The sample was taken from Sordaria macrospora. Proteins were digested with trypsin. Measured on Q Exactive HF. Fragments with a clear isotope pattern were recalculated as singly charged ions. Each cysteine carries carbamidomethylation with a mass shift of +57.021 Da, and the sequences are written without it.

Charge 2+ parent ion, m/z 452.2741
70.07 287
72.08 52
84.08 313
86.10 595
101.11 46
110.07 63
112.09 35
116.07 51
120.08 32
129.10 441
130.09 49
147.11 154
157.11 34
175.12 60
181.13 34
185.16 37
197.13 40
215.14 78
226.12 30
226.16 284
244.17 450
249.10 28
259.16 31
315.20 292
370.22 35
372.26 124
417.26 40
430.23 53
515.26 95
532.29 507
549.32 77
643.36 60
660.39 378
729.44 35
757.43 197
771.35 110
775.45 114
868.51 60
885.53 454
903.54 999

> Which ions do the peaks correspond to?
147.11 → y1 +K
244.17 → y2 +P
372.26 → y3 +K
417.26 → b3 +RFL
532.29 → b4 +D
757.43 → b6 +KP
129.10 → y1-H2O
130.09 → y1-NH3
226.16 → y2-H2O
515.26 → b4-NH3
643.36 → b5-NH3
370.22 → b6-H2O(2+)
729.44 → a6
903.54 → precursor
70.07 → P immonium
84.08 → K-NH3 immonium
86.10 → L/I immonium
101.11 → K immonium
112.09 → R-NH3 immonium
120.08 → F immonium

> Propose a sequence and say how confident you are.
RFLDKPK
Est. probability: 0.95